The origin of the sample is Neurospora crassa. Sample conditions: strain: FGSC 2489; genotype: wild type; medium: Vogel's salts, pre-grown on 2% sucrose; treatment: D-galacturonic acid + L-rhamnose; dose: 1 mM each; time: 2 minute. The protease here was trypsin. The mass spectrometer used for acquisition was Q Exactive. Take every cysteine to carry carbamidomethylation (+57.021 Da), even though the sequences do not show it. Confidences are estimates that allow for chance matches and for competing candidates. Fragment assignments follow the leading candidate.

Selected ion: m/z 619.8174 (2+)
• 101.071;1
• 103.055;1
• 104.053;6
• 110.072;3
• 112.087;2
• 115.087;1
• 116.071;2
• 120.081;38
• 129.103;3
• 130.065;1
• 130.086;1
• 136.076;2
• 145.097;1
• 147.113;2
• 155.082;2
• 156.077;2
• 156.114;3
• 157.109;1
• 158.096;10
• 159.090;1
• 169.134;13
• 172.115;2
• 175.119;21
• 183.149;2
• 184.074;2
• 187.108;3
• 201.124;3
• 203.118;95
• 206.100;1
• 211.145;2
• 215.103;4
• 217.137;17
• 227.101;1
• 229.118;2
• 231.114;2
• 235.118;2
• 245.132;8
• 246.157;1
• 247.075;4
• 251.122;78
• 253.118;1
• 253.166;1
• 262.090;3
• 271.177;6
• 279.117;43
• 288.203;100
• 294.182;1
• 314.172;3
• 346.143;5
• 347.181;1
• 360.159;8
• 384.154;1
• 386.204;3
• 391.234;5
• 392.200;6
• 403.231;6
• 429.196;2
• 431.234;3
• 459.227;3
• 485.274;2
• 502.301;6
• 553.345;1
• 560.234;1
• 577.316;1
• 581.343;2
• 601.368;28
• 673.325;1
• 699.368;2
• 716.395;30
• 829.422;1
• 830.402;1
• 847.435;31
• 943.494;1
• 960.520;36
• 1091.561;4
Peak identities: y1 +R 175.119, y2 +L 288.203, y3 +D 403.231, y4 +V 502.301, y5 +V 601.368, y6 +D 716.395, y7 +M 847.435, y8 +L 960.520, y9 +M 1091.561, b2 +FM 279.117, b3 +L 392.200, y1-H2O 157.109, y2-NH3 271.177, y3-NH3 386.204, y4-NH3 485.274, y6-NH3 699.368, y7-H2O 829.422, y7-NH3 830.402, y8-NH3 943.494, a2 251.122, int(DV-CO) 187.108, int(DL-CO) 201.124, int(DV) 215.103, int(ML-CO) 217.137, int(DL) 229.118, int(ML) 245.132, int(MD) 247.075, int(DVV) 314.172, int(MDV) 346.143, int(LMD) 360.159, int(DVVD) 429.196, int(LMDV) 459.227, imm(M) 104.053, imm(R-NH3) 112.087, imm(F) 120.081
Call: FMLMDVVDLR
Confidence: 0.99
PTMs: none
Molecular formula: C55H91N13O15S2
Calculated monoisotopic mass: 1237.6199 Da
Precursor error: +0.3 ppm
Explained intensity: 74%
Backbone bonds with an ion: 9 of 9
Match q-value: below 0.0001
Taxon: Neurospora crassa